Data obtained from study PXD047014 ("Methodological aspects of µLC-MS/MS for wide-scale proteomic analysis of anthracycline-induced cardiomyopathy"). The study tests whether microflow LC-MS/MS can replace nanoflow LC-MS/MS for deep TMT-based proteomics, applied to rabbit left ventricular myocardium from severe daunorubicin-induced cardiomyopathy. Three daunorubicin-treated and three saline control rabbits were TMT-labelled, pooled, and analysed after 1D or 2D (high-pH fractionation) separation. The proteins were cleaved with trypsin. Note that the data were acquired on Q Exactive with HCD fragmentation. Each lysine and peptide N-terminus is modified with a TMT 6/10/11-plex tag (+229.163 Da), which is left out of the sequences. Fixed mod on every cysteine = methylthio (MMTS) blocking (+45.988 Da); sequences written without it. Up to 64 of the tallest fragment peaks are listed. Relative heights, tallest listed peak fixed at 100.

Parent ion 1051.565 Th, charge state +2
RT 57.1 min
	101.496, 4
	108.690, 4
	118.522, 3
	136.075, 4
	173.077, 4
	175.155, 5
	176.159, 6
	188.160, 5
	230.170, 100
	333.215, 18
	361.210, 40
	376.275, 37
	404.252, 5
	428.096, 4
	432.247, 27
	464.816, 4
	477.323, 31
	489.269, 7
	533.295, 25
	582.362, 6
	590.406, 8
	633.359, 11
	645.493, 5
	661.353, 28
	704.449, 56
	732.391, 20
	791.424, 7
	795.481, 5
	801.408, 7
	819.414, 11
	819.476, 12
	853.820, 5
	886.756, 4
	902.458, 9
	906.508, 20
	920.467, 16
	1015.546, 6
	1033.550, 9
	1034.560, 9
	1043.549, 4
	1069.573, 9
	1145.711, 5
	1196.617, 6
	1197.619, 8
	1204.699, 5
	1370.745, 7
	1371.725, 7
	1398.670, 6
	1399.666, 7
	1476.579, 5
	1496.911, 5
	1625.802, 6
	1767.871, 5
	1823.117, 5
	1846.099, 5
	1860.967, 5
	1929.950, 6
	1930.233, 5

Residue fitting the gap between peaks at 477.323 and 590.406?
That is a gap of 113.083, so it matches leucine or isoleucine (L/I) (residue mass 113.084).

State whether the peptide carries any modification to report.
Yes, list deamidation on N11.

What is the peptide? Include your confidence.
MATQASTLYSN[Deamidated]NITK
Conf.: very strong, 99%

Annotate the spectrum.
136.08 immonium Y, 230.17 intact tag, 333.22 a1, 361.21 b1, 376.28 y1, 404.25 a2, 432.25 b2, 477.32 y2, 533.30 b3, 590.41 y3, 633.36 a4, 661.35 b4, 704.45 y4, 732.39 b5, 801.41 b6-H2O, 819.48 y5, 902.46 b7-H2O, 906.51 y6, 920.47 b7, 1015.55 b8-H2O, 1033.55 b8, 1034.56 b8 isotope, 1069.57 y7, 1196.62 b9, 1197.62 b9 isotope, 1370.75 y10, 1398.67 b11, 1399.67 b11 isotope, 1625.80 b13

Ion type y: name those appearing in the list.
y1, y2, y3, y4, y5, y6, y7 and y10.

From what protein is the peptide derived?
NAD(P) transhydrogenase, mitochondrial (NNT, A0A5F9CG18), residues 380 to 394.

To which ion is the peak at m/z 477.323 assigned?
The annotation at m/z 477.323 is y2, which stands for the last 2 residues (TK), charge 1+.